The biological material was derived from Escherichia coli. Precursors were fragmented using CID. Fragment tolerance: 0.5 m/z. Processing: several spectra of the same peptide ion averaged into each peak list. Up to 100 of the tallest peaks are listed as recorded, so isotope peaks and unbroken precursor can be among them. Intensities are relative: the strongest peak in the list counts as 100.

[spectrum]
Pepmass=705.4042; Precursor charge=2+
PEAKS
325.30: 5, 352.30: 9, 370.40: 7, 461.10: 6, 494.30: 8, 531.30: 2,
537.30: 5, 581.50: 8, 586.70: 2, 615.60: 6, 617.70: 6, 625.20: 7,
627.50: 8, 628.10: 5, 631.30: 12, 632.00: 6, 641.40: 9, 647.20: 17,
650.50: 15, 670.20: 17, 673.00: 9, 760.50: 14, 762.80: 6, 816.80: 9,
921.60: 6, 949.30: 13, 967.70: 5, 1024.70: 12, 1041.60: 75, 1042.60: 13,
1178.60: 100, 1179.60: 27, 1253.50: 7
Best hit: VLRPAILWNDGR, very strong, 99%
Mods: none; Calculated monoisotopic mass: 1408.7939 Da; Backbone bonds with an ion: 6 of 11
Annotation: b_3-NH3 (352.30), y_4 (461.10), b_5 (537.30), y_5 (647.20), b_6 (650.50), y_6 (760.50), a_8 (921.60), y_9 (1041.60), y_9 iso1 (1042.60), b_10 (1178.60), b_10 iso1 (1179.60)